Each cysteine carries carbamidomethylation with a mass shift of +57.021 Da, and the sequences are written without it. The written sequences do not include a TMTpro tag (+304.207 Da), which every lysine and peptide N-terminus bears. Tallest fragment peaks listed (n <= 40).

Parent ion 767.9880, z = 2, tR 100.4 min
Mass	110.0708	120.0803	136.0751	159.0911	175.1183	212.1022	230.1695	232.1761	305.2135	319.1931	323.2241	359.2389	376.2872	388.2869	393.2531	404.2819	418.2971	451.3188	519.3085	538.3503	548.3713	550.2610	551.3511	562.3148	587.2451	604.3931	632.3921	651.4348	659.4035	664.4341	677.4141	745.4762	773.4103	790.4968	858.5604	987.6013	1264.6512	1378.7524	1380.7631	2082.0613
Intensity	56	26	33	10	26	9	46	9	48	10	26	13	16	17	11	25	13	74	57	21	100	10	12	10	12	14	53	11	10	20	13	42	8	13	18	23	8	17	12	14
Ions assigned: 451.3188 = y1 +K; 548.3713 = y2 +P; 677.4141 = y3 +E; 790.4968 = y4 +L; 404.2819 = b1 +V; 519.3085 = b2 +D; 632.3921 = b3 +L; 745.4762 = b4 +I; 858.5604 = b5 +L; 987.6013 = b6 +E; 659.4035 = y3-H2O; 376.2872 = a1; 604.3931 = a3; 305.2135 = tag ion
Interpretation: VDLILEPK [99%]
Mods: only the fixed ones; Elemental formula: C59[13C]14H125N11[15N]4O19; Calculated mass: 1533.9627 Da; Intensity explained: 52%; Cleavages seen: 7 of 7; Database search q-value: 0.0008; Protein match: WASH complex subunit 2 (Washc2, Q6PGL7); Location: 168-175; Precursor neutral mass: 1533.961 Da; Order taken from the database: none

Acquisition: Sample origin: Mus musculus. Proteolysis was carried out with trypsin. Instrument | Orbitrap Fusion Lumos.